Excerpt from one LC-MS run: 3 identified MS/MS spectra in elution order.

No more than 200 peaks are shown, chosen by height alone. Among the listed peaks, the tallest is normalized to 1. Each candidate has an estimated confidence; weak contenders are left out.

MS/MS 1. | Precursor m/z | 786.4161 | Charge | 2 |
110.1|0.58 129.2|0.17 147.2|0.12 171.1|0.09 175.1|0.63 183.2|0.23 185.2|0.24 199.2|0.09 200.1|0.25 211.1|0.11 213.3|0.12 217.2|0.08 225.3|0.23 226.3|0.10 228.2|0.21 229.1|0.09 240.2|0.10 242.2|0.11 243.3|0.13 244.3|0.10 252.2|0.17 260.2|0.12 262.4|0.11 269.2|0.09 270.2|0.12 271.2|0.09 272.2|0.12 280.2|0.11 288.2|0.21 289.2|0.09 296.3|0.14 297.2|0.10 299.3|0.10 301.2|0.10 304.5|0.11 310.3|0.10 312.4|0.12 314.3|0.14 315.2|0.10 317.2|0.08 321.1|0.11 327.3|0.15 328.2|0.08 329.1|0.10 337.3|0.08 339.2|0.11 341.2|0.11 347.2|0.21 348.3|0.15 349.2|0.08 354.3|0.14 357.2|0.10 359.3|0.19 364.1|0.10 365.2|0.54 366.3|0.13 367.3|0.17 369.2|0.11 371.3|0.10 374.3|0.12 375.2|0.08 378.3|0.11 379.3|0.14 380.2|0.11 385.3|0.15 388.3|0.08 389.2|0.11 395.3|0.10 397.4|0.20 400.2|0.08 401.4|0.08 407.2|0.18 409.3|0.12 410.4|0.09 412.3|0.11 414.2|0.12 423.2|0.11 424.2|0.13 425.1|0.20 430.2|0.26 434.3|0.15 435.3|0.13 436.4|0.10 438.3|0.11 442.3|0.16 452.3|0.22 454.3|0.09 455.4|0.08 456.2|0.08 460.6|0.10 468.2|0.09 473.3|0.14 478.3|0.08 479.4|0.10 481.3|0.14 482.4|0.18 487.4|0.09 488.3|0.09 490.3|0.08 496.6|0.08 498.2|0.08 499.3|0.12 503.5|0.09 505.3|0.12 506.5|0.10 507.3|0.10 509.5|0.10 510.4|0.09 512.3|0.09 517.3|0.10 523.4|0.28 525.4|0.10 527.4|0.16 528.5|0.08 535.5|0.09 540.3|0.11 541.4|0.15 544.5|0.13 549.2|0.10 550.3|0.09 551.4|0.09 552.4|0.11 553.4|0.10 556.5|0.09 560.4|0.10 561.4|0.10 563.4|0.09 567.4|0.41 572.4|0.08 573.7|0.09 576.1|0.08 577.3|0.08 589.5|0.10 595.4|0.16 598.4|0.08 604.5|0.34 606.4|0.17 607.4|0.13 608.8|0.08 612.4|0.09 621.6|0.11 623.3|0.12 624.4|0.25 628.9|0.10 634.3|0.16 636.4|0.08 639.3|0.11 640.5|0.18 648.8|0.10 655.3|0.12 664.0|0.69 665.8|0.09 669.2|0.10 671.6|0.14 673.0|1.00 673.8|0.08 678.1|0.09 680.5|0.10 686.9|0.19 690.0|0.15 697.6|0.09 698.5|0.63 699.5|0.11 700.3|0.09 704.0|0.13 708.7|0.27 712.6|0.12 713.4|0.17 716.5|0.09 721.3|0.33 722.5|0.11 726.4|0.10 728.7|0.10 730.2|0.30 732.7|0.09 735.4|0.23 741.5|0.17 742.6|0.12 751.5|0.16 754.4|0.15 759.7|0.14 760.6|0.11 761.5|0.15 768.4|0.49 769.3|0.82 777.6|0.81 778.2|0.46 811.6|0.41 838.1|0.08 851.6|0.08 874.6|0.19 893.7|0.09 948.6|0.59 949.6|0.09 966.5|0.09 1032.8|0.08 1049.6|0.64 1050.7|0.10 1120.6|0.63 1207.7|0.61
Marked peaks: 175.1 -> y1, 288.2 -> y2, 359.3 -> y3, 567.4 -> y5, 698.5 -> y6, 811.6 -> y7, 948.6 -> y8, 1049.6 -> y9, 1120.6 -> y10, 1207.7 -> y11, 604.5 -> y11(2+), 673.0 -> y12(2+), 228.2 -> b2, 365.2 -> b3, 452.3 -> b4, 523.4 -> b5, 624.4 -> b6, 761.5 -> b7, 874.6 -> b8, 270.2 -> y2-18, 341.2 -> y3-18, 412.3 -> y4-18, 680.5 -> y6-18, 347.2 -> b3-18, 434.3 -> b4-18, 505.3 -> b5-18, 606.4 -> b6-18, 337.3 -> a3, 777.6 -> p-18(2+), 110.1 -> imm(H), 366.3 -> b3+i, 699.5 -> y6+i, 949.6 -> y8+i, 1050.7 -> y9+i
Candidate: LNHSATHLMHAALR
Assignment confidence: confident
Theoretical neutral mass: 1570.8151 Da
Explained intensity: 34%

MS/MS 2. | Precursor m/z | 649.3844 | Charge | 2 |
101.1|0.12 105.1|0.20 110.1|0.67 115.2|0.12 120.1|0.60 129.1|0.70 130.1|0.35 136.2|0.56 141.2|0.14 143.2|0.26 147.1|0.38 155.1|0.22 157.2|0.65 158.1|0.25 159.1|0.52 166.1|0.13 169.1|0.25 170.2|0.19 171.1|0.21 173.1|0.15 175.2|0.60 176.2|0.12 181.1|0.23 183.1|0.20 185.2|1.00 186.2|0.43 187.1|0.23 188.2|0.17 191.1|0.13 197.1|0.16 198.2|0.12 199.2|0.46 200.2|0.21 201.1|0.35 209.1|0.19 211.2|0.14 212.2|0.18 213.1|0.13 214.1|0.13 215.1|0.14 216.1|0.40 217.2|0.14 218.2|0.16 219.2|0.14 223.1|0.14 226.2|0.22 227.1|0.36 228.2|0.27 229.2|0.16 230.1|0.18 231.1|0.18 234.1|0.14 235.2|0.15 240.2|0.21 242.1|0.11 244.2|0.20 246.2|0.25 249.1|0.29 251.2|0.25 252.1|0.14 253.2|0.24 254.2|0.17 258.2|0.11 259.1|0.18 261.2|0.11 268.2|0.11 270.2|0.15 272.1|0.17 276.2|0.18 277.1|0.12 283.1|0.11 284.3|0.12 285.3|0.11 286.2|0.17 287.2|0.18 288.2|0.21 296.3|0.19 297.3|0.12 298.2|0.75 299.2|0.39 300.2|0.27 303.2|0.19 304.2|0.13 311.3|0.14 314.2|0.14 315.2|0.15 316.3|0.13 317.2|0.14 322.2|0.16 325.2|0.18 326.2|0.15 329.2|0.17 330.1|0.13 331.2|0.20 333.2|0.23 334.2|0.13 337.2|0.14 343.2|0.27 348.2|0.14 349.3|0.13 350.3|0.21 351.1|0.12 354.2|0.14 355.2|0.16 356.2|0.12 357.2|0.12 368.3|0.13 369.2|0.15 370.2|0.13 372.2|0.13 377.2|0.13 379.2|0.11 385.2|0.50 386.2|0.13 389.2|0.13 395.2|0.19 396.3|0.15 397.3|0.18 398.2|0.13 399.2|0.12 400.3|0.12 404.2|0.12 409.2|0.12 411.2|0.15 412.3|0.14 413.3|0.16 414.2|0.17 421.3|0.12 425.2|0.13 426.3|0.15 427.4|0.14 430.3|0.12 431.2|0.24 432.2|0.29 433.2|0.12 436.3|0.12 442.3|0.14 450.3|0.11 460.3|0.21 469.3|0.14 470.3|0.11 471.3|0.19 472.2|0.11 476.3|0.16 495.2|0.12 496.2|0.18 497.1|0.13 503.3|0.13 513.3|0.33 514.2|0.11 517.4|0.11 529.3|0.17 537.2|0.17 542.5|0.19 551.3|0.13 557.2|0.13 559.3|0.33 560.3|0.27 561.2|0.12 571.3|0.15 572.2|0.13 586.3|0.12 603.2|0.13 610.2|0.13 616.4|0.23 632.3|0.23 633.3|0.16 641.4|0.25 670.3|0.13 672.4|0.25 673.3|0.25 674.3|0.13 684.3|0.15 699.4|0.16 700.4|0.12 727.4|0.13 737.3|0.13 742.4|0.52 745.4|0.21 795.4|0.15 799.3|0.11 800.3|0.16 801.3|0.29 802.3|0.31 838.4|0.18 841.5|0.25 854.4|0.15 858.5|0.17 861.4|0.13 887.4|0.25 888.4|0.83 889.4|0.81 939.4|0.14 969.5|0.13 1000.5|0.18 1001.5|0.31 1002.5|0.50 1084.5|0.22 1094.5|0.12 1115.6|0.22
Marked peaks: 175.2 -> y1, 303.2 -> y2, 431.2 -> y3, 559.3 -> y4, 672.4 -> y5, 800.3 -> y6, 887.4 -> y7, 1000.5 -> y8, 185.2 -> b2, 298.2 -> b3, 411.2 -> b4, 270.2 -> a3, 157.2 -> a2 or y1-18
Candidate: ALLLSQIQQQR
Assignment confidence: probable
Theoretical neutral mass: 1296.7514 Da
Explained intensity: 12%

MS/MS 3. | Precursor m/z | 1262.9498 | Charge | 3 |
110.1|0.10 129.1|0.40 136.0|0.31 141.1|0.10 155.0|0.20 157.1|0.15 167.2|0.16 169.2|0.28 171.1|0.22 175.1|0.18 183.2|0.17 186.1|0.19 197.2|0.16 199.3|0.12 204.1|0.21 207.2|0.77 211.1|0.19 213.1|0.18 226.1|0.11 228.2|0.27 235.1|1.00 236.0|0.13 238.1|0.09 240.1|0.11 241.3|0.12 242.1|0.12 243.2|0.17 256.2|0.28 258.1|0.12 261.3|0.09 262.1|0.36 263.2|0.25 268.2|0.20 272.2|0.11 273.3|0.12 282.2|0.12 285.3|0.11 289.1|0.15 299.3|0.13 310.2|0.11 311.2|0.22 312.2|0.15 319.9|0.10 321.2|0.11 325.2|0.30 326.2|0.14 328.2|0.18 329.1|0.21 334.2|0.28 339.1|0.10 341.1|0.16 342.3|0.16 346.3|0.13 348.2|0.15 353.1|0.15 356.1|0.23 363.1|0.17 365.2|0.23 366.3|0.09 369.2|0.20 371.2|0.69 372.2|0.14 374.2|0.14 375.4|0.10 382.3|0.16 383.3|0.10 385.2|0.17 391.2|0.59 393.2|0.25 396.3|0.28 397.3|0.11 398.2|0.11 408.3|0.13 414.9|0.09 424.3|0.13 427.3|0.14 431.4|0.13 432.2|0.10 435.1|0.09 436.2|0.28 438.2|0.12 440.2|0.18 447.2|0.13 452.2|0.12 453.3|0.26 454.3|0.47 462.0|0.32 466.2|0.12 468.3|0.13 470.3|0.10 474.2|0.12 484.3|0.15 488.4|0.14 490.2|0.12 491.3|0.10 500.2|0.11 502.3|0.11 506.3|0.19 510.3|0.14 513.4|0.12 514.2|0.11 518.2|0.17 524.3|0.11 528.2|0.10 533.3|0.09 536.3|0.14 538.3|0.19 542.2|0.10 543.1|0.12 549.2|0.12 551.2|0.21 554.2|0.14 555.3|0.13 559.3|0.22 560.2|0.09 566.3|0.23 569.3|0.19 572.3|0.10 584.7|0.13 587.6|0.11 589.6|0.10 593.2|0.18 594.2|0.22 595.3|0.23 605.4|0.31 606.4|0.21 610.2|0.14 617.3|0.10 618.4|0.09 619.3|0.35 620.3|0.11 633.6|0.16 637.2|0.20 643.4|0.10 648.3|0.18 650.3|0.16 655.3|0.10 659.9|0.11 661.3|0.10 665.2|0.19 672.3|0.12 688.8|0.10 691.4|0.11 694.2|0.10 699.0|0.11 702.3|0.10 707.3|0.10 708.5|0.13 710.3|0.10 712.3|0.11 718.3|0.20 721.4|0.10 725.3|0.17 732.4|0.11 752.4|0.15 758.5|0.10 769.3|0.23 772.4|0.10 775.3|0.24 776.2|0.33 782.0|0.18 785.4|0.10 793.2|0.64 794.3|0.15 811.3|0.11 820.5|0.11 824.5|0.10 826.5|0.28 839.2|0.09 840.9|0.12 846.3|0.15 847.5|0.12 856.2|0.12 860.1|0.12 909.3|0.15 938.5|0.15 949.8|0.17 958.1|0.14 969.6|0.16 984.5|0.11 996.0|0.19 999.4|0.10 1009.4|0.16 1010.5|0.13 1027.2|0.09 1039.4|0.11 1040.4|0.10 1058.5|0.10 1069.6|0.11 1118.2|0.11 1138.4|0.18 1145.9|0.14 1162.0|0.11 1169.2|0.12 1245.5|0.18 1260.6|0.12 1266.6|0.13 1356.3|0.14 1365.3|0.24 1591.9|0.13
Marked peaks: 175.1 -> y1, 262.1 -> y2, 551.2 -> y4, 665.2 -> y5, 793.2 -> y6, 1009.4 -> y8, 1138.4 -> y9, 1365.3 -> y24(2+), 1591.9 -> y28(2+), 235.1 -> b2, 334.2 -> b3, 490.2 -> b5, 605.4 -> b6, 702.3 -> b7, 1058.5 -> b10, 207.2 -> a2, 391.2 -> y3 or b4, 110.1 -> imm(H), 136.0 -> imm(Y), 794.3 -> y6+i
Candidate: AYVGVDPVKEPIPVRPTAHYTMGGIETDQNC(cam)ESR
Assignment confidence: probable
Theoretical neutral mass: 3785.8141 Da
Explained intensity: 18%

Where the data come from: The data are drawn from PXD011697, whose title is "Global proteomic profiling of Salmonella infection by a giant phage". Taxon: Salmonella phage SPN3US. The sample: material: cells; medium: M9CA medium with glucose. Enzyme: trypsin. Data were collected on Orbitrap Fusion Lumos. The fragment scans are low resolution (about ±0.5 m/z).